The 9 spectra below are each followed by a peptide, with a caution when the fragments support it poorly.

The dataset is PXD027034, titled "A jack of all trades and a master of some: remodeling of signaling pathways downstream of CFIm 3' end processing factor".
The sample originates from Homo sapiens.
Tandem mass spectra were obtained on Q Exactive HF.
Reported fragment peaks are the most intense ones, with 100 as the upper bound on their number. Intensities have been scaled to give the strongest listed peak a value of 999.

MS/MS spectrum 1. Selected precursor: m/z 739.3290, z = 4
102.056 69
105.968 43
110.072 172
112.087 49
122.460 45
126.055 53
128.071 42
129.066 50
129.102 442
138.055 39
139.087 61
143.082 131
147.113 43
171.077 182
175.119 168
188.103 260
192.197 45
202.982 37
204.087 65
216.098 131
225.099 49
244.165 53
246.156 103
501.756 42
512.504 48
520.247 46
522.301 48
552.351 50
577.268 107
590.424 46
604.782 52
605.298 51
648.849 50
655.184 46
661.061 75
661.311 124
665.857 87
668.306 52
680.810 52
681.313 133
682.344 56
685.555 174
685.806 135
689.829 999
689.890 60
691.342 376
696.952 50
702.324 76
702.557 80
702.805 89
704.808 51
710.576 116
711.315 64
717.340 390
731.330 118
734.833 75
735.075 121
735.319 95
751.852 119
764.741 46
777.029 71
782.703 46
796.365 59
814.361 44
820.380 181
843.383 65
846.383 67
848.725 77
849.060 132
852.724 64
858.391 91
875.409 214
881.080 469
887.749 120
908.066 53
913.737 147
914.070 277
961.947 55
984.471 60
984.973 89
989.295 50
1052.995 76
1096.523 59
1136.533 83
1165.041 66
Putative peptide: unassigned

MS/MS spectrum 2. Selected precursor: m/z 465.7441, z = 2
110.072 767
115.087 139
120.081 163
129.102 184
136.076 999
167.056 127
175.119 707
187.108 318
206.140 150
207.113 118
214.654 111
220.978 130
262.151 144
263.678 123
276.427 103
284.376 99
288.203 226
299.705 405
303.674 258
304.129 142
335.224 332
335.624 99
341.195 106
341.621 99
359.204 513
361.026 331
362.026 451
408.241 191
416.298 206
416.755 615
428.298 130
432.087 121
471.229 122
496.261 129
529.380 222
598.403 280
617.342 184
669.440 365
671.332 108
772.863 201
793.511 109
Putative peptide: YAS[Phospho]LKLR (confident)
Marked peaks:
136.076	immonium Y
175.119	y1+
207.113	a2+
288.203	y2+
299.705	y5-H3PO4++
304.129	b3-H3PO4+
335.224	y6-H3PO4++
416.298	y3+
416.755	parent-H3PO4++
529.380	y4+
598.403	y5-H3PO4+
669.440	y6-H3PO4+

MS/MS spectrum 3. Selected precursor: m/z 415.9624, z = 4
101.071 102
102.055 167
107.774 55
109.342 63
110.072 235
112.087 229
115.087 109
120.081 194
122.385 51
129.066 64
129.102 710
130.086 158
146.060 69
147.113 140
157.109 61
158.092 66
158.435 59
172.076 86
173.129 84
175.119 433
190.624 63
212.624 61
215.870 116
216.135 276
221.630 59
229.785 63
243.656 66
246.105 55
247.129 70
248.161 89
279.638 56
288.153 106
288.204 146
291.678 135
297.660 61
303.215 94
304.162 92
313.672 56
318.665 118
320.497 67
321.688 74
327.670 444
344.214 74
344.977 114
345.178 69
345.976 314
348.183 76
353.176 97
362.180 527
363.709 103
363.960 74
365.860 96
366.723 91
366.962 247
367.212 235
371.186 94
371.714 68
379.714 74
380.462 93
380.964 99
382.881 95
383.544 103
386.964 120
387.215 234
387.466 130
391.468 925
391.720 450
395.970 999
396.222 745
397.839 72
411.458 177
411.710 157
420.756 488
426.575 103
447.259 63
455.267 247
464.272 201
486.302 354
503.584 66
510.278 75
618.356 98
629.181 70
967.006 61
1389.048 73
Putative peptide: ERRPDS[Phospho]PTRPTLR (confident)
Marked peaks:
102.055	a1+
112.087	immonium R-NH3
157.109	y1-H2O+
158.092	y1-NH3+
175.119	y1+
212.624	b3-H2O++
221.630	b3++
243.656	y4++
288.204	y2+
318.665	b5-H2O++
327.670	b5++
362.180	b6-H3PO4++
391.468	parent-H3PO4++++
391.720	parent-H3PO4++++ 13C
411.458	parent-H2O++++
411.710	parent-NH3++++
420.756	y7++
455.267	y8-H3PO4++
486.302	y4+

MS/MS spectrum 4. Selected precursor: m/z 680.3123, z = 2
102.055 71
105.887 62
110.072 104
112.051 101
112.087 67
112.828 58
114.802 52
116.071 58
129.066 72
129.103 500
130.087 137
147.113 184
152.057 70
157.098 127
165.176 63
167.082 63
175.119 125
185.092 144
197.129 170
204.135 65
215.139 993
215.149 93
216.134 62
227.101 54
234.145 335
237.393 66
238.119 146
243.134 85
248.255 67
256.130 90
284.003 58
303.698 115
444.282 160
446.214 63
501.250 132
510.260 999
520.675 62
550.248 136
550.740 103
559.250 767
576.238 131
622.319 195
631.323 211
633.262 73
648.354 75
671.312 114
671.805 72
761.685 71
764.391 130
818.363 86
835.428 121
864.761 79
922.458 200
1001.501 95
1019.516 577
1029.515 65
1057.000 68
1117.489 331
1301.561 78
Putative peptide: unidentified

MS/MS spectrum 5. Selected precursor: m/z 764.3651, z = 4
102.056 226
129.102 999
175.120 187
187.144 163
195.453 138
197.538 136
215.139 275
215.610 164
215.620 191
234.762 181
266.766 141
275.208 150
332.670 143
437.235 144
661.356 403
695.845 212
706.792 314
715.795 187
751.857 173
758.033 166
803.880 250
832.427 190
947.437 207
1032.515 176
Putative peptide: no reliable match

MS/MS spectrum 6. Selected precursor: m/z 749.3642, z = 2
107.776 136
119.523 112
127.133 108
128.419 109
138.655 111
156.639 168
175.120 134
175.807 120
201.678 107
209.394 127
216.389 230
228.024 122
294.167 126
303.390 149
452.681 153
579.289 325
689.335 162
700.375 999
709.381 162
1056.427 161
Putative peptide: unidentified

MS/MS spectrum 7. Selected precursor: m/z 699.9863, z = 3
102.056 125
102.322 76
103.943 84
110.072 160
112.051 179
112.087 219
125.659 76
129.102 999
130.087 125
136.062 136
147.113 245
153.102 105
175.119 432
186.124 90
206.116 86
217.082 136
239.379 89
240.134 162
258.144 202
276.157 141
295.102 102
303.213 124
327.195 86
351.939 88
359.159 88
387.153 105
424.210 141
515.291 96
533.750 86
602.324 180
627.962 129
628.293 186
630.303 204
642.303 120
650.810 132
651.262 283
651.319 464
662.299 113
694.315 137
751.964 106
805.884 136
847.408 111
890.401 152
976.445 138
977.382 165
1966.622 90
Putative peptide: no confident match

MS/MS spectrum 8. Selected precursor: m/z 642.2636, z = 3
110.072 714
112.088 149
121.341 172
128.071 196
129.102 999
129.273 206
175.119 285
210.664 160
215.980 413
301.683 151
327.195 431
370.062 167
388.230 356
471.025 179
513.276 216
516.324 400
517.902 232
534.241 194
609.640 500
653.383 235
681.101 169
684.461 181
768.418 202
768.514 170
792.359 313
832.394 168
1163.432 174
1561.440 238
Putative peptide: unknown

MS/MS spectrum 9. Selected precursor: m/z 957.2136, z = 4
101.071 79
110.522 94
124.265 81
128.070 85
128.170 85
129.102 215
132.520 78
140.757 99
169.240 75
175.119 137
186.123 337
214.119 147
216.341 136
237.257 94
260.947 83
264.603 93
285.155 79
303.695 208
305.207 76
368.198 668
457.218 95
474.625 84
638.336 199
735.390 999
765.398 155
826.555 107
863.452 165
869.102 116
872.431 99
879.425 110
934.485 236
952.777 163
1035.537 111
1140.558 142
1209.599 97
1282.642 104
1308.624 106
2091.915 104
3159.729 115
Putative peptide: none found